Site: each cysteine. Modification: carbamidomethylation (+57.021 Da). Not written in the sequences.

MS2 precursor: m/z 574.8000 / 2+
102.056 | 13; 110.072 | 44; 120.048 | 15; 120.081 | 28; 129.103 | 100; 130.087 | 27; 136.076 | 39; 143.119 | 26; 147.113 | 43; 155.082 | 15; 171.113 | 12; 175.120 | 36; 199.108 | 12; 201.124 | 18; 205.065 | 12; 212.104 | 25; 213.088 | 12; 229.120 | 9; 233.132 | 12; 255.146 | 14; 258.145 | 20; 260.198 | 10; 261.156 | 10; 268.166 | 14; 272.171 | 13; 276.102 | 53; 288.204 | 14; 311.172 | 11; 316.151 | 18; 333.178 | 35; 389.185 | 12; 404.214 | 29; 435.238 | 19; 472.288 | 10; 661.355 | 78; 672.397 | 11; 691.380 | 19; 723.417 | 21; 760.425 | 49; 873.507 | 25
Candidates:
1) AGM[Oxidation]LVSGLAGEK (prob. 99%)
Modified residues: oxidation on M3; Calculated mass: 1147.5907 Da; Error: -4.6 ppm; Neutral mass: 1147.585 Da; Residues whose order the peaks leave open: A1-M3, S6-L8, G10-E11
Ions assigned: 129.103 is y1-H2O, 661.355 is y7, 276.102 is b3, 760.425 is y8, 147.113 is y1, 333.178 is y3, 404.214 is y4, 130.087 is y1-NH3, 873.507 is y9, 212.104 is b3-CH4SO, 258.145 is y2-H2O, 316.151 is y3-NH3, 102.056 is Imm-E, 389.185 is b4

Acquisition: Taxon: Homo sapiens. Recorded for this sample: material: ejaculated spermatozoa. The protease used was trypsin. Fragmentation type: HCD.